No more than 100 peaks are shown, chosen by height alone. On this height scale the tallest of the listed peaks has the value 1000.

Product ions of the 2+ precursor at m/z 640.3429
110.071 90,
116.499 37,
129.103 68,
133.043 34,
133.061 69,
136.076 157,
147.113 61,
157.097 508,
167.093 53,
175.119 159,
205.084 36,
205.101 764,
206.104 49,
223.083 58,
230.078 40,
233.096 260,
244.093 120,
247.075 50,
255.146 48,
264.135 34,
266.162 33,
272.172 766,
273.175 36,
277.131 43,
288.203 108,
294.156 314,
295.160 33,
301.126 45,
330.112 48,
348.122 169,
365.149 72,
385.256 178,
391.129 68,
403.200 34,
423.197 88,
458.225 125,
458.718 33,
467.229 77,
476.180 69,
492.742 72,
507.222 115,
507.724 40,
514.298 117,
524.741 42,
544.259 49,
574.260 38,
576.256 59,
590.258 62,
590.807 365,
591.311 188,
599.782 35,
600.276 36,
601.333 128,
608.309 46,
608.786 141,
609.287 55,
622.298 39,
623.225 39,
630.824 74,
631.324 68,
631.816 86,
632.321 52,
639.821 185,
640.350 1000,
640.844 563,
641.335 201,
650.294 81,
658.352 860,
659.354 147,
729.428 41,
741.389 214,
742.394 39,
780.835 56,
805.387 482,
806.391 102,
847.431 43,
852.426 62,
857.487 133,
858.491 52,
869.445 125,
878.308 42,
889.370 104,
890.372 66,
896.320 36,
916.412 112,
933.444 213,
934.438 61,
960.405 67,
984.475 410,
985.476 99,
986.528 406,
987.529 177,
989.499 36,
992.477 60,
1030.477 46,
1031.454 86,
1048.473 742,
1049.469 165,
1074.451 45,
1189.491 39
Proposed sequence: VH[+57.0215]EQQLAEIR
Confidence in the match: 75%
Measured neutral mass: 1278.671 Da
Peaks accounted for: 175.119 (y1); 288.203 (y2); 729.428 (y6); 857.487 (y7); 986.528 (y8); 590.807 (y9^2); 294.156 (b2); 423.197 (b3); 992.477 (b8); 266.162 (a2); 110.071 (immonium H); 295.160 (b2 isotope); 591.311 (y9^2 isotope); 858.491 (y7 isotope); 987.529 (y8 isotope)

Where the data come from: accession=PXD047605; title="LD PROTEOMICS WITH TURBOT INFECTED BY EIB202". Organism: Scophthalmus maximus. Recorded for this sample: material: liver lipid droplets; time: 48 hours post-injection; treatment: PBS injection (control). Proteins were cut into peptides with trypsin. The peptide ions were fragmented by HCD; the mass spectrometer was Q Exactive HF.